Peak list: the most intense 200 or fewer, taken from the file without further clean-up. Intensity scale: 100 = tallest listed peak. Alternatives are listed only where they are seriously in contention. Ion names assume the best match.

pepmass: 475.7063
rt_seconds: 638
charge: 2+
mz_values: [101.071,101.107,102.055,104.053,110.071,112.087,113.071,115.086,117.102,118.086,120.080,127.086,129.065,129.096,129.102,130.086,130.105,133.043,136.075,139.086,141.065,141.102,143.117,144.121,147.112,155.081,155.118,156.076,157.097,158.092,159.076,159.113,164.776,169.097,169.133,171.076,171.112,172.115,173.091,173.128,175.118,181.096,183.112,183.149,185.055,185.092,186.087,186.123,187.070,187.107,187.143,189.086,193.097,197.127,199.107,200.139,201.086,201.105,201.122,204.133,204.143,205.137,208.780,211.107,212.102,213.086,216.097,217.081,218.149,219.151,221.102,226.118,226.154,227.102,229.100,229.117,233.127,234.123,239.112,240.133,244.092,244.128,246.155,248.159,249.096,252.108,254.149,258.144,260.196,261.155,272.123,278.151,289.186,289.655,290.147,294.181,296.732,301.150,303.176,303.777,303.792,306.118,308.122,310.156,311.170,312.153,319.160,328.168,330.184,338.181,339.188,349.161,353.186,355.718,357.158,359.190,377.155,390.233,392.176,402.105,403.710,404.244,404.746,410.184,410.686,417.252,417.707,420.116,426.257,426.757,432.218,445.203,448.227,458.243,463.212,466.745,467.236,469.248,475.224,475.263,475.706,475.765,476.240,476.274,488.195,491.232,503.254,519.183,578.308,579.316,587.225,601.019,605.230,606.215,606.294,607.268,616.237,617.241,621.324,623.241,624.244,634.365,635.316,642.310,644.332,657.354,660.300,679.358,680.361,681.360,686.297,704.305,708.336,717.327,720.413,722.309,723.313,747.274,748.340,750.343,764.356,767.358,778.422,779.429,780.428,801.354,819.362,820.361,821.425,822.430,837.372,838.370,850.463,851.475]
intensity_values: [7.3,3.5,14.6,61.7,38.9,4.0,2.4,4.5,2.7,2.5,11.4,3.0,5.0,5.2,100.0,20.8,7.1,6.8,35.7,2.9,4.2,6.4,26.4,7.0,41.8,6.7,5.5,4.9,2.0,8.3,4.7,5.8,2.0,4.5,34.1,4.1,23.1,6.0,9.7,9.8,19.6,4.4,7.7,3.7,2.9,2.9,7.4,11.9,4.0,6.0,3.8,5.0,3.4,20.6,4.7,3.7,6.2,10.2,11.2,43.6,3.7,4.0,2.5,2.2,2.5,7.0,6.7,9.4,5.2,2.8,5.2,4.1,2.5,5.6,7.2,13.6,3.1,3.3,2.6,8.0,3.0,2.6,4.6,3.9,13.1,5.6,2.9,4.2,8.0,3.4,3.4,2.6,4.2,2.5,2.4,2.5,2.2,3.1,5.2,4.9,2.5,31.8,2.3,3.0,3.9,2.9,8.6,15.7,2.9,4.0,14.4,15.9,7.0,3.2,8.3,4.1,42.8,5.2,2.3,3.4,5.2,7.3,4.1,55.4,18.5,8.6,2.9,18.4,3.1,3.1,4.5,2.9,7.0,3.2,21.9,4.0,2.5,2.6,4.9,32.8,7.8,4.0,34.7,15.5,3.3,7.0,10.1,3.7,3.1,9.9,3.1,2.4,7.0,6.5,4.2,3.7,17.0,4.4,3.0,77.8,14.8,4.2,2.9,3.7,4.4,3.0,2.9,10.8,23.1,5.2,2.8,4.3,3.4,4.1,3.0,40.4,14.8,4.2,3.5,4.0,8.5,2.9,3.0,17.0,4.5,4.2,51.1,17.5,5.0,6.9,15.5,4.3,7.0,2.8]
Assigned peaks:
147.112	y1 +K
204.133	y2 +G
319.160	y3 +D
463.212	y5 +GS
623.241	y6 +C[Carbamidomethyl]
722.309	y7 +V
819.362	y8 +P
410.184	y8++
229.100	b2 +MP
328.168	b3 +V
488.195	b4 +C[Carbamidomethyl]
747.274	b7 +GSD
129.102	y1-H2O
130.086	y1-NH3
186.123	y2-H2O
187.107	y2-NH3
301.150	y3-H2O
445.203	y5-H2O
605.230	y6-H2O
606.215	y6-NH3
704.305	y7-H2O
801.354	y8-H2O
310.156	b3-H2O
201.105	a2
475.706	p++
357.158	internal PVC[Carbamidomethyl]
420.116	internal C[Carbamidomethyl]GSD
616.237	internal PVC[Carbamidomethyl]GSD
101.107	immonium K
104.053	immonium M
133.043	immonium C(cam)
130.105	y1-H2O isotope
205.137	y2 isotope
410.686	y8++ isotope
617.241	internal PVC[Carbamidomethyl]GSD isotope
624.244	y6 isotope
723.313	y7 isotope
820.361	y8 isotope
Candidates, best first:
* MPVC[Carbamidomethyl]GSDGK | 0.99
PTMs: carbamidomethylation on C4
Elemental formula: C37H63N11O14S2
Calculated monoisotopic mass: 949.3997 Da
Cleavages seen: 7 of 8
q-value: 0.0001
From protein: Neurogenic locus notch homolog protein 1-like isoform X1 (LOC116305499, A0A6P8IW82)
Specificity: one end was not made by the enzyme
Order not fixed by the main ion series: G5-S6

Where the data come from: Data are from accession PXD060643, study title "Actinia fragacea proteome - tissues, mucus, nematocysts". The sample originates from Actinia fragacea. The sample: extract: SDT buffer protein extract, trypsin digest. The enzyme used for digestion was trypsin. The fragmentation method was HCD, and the measurements were made on Q Exactive HF.